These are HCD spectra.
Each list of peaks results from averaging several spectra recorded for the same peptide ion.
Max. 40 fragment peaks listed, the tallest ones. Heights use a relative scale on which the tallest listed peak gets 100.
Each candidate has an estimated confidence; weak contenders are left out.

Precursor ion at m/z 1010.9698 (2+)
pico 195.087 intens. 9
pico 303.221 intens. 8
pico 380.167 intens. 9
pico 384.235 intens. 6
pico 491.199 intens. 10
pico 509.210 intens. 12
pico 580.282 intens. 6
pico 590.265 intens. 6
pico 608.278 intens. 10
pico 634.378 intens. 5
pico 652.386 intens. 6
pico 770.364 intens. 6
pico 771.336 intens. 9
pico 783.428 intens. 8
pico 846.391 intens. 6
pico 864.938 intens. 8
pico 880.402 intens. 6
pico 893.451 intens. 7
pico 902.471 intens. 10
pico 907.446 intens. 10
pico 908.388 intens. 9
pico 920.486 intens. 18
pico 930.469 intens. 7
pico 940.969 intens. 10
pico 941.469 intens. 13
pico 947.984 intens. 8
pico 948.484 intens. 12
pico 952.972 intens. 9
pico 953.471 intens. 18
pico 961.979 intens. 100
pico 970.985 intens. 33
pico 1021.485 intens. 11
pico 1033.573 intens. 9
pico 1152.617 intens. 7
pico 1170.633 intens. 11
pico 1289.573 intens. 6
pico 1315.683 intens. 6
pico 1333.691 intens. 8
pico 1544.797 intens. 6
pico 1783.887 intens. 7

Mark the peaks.
- 652.386: y6
- 783.428: y7 +M
- 920.486: y8 +H
- 1033.573: y9 +I
- 1170.633: y10 +H
- 195.087: b2 +HG
- 380.167: b4 +GQ
- 509.210: b5 +E
- 608.278: b6 +V
- 384.235: y4-H2O
- 491.199: b5-H2O
- 590.265: b6-H2O
- 580.282: a6
- 961.979: parent-H3PO4²⁺

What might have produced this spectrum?
HGGQEVY(ph)HIHMHLLGGR, almost certain, 99%

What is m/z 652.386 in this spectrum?
m/z 652.386: y6, the last 6 residues (HLLGGR), charge 1+.

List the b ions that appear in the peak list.
b2, b4, b5 and b6.

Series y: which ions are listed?
y6, y7, y8, y9 and y10.